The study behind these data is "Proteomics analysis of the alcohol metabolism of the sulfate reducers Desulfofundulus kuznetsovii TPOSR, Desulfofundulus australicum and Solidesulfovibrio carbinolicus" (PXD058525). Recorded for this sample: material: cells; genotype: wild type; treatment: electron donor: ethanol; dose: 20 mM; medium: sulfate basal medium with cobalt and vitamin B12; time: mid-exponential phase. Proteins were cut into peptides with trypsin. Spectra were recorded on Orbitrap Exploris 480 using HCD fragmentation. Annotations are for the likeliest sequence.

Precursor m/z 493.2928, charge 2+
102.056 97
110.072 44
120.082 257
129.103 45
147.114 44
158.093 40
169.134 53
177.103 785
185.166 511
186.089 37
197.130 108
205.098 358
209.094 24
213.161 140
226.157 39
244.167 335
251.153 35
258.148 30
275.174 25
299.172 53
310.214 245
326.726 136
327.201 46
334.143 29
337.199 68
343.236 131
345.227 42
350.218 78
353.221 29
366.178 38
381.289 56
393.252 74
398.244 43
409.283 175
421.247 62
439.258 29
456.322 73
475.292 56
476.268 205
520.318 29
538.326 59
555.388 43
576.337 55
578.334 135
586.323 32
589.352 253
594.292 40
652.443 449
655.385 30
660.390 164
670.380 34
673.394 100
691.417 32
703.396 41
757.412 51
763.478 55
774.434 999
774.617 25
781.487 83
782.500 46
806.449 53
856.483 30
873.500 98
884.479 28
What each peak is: 147.114 y_1+ +K, 244.167 y_2+ +P, 343.236 y_3+ +V, 456.322 y_4+ +I, 555.388 y_5+ +V, 652.443 y_6+ +P, 326.726 y_6++, 781.487 y_7+ +E, 205.098 b_2+ +GF, 334.143 b_3+ +E, 129.103 y_1-H2O+, 226.157 y_2-H2O+, 763.478 y_7-H2O+, 177.103 a_2+, 310.214 int PVI, 409.283 int PVIV, 439.258 int EPVI, 102.056 imm E, 120.082 imm F
First choice: GFEPVIVPK
Probability: 99%
Mods: none
Monoisotopic mass: 984.5644 Da
Explained intensity: 45%
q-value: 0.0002
Protein match: Cytokinin riboside 5'-monophosphate phosphoribohydrolase (C3Y92_11405, A0A4P6HKT3)
Neutral mass: 984.571 Da